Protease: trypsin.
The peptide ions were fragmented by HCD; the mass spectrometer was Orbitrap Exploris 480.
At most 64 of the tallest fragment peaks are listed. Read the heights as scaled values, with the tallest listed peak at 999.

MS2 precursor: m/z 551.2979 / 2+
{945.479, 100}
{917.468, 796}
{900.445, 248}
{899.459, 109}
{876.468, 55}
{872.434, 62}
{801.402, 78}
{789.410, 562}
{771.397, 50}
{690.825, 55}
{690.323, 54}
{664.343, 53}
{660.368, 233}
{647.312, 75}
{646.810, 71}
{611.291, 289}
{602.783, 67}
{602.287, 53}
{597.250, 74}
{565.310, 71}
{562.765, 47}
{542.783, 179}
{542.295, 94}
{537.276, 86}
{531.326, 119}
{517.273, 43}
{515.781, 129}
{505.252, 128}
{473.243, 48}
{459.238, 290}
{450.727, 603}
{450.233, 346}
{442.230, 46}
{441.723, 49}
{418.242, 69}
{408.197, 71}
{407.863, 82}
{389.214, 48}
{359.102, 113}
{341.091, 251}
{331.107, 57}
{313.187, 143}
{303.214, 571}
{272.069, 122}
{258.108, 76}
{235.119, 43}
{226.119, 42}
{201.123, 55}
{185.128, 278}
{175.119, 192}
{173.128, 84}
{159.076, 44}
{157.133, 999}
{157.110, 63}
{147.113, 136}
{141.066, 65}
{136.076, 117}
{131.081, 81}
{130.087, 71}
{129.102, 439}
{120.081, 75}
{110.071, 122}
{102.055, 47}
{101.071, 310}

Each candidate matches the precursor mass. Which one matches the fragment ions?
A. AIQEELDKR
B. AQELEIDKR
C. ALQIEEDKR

Choice A, AIQEELDKR. Number of matched b and y ions: 12 for A, 7 for B and 9 for C.

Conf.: 99%
Fragment assignments: 175.119 -> y1 | 303.214 -> y2 | 418.242 -> y3 | 531.326 -> y4 | 660.368 -> y5 | 789.410 -> y6 | 917.468 -> y7 | 459.238 -> y7++ | 515.781 -> y8++ | 185.128 -> b2 | 313.187 -> b3 | 442.230 -> b4 | 157.110 -> y1-H2O | 771.397 -> y6-H2O | 899.459 -> y7-H2O | 900.445 -> y7-NH3 | 450.233 -> y7-H2O++ | 450.727 -> y7-NH3++ | 157.133 -> a2 | 542.295 -> parent-H2O++ | 542.783 -> parent-NH3++ | 258.108 -> QE internal | 101.071 -> imm Q | 102.055 -> imm E